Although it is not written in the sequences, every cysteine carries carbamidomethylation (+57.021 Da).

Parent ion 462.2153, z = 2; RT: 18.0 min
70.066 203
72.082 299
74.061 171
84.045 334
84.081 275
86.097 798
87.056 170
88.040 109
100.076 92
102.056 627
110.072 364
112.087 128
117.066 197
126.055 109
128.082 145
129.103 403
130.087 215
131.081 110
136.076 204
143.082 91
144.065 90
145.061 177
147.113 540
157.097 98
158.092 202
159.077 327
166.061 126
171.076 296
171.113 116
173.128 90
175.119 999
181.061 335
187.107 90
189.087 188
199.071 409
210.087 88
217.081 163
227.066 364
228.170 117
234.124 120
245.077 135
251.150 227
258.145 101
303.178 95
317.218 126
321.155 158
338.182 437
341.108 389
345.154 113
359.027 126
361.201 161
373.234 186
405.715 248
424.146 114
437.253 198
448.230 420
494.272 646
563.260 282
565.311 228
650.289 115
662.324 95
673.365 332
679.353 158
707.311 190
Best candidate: EDNAGVYR
Probability: 0.99
PTMs: none
Backbone bonds with an ion: 6 of 7
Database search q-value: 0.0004
Protein: Basement membrane proteoglycan (unc-52, Q06561)
Location: 2412-2419
Species: Caenorhabditis elegans
Measured neutral mass: 922.416 Da
Order taken from the database: E1-D2
Ion assignments: 72.082 imm V | 84.045 imm E-H2O | 87.056 imm N | 88.040 imm D | 102.056 a1 | 112.087 imm R-NH3 | 136.076 imm Y | 158.092 y1-NH3 | 175.119 y1 | 217.081 a2 | 227.066 b2-H2O | 245.077 b2 | 321.155 y2-NH3 | 338.182 y2 | 341.108 b3-H2O | 437.253 y3 | 494.272 y4 | 565.311 y5 | 662.324 y6-NH3 | 679.353 y6

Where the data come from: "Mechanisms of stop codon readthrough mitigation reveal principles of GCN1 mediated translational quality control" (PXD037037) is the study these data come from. Species in the dataset: Caenorhabditis elegans and Homo sapiens. Protease used: trypsin. For these measurements the instrument was Q Exactive HF and fragmentation was done by HCD.